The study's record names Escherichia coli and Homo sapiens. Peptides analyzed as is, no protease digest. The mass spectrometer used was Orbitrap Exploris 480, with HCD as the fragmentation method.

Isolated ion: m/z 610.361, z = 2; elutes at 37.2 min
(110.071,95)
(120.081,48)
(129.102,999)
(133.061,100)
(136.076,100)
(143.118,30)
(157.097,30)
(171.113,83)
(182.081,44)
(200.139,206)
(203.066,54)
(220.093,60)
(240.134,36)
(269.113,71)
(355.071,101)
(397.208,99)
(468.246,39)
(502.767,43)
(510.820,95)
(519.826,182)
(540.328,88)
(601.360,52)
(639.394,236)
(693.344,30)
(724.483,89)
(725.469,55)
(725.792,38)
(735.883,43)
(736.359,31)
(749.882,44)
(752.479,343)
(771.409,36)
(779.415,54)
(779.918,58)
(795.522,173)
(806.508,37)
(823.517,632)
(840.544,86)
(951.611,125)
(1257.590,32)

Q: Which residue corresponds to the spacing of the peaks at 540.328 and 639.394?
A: The residue matching the gap of 99.066 is valine (V), residue mass 99.068.

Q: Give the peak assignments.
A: 182.081 is y1, 269.113 is y2, 397.208 is y3, 468.246 is y4, 540.328 is b5, 639.394 is b6, 752.479 is b7, 823.517 is b8, 951.611 is b9, 519.826 is b10^2, 510.820 is b10-H2O^2, 724.483 is a7, 795.522 is a8, 601.360 is parent-H2O^2, 129.102 is internal GV-CO, 157.097 is internal GV, 200.139 is internal AK, 136.076 is Imm-Y

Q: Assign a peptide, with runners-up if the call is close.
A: QRGVVVLAKSY [confident, 99%]

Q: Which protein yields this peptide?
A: Aldo-keto reductase family 1 member C1 (AKR1C1, Q04828, Homo sapiens), residues 262 to 272; it is shared, with other genes numbering 3.

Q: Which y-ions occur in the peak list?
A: y1, y2, y3 and y4.

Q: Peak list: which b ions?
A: b5, b6, b7, b8, b9 and b10.